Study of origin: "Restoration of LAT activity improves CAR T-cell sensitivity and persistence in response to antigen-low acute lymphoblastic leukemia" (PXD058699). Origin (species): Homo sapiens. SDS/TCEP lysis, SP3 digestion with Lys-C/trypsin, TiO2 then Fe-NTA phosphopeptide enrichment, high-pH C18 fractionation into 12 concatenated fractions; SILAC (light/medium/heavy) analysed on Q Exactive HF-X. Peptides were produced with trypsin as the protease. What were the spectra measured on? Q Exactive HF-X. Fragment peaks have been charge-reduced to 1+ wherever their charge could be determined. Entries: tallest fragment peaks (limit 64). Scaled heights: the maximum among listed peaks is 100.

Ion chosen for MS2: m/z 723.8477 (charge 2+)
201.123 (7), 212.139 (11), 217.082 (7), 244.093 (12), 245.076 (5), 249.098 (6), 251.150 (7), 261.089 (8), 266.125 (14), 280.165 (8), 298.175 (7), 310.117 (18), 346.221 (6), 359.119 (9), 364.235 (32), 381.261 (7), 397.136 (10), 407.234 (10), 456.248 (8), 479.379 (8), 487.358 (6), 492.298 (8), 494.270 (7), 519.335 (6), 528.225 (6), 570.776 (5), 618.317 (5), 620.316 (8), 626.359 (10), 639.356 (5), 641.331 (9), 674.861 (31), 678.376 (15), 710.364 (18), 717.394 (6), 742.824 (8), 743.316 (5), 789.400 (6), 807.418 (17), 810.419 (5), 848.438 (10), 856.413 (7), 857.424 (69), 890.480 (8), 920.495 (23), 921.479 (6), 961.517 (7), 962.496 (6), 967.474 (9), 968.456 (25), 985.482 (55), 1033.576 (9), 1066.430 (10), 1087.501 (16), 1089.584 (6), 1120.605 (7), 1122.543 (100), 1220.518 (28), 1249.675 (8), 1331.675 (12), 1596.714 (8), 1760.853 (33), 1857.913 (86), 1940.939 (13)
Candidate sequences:
* LLHQFS(ph)FSPER(+6) - very high, 98%
Mods: phosphorylation on S6 and a heavy SILAC label on R11 | Molecular formula: C57[13C]6H94N17O20P | Calculated mass: 1445.6800 Da | Mass error: +0.6 ppm | Matched intensity: 44% | From protein: Anaphase-promoting complex subunit 2 (ANAPC2, Q9UJX6) | Protein positions: 527-537 | Organism: Homo sapiens
Assignments: y9-H3PO4 = 1122.543 | y7-H3PO4 = 857.424 | y8-H3PO4 = 985.482 | b3 = 364.235 | parent-H3PO4 2+ = 674.861 | y9 = 1220.518 | y6-H3PO4 = 710.364 | int(HQ) = 266.125 | y8-NH3 = 1066.430 | y3 = 407.234 | y5 = 641.331 | b4 = 492.298 | y4 = 494.270 | int(LH) = 251.150 | b3-H2O = 346.221 | y10-H3PO4 2+ = 618.317 | b5 = 639.356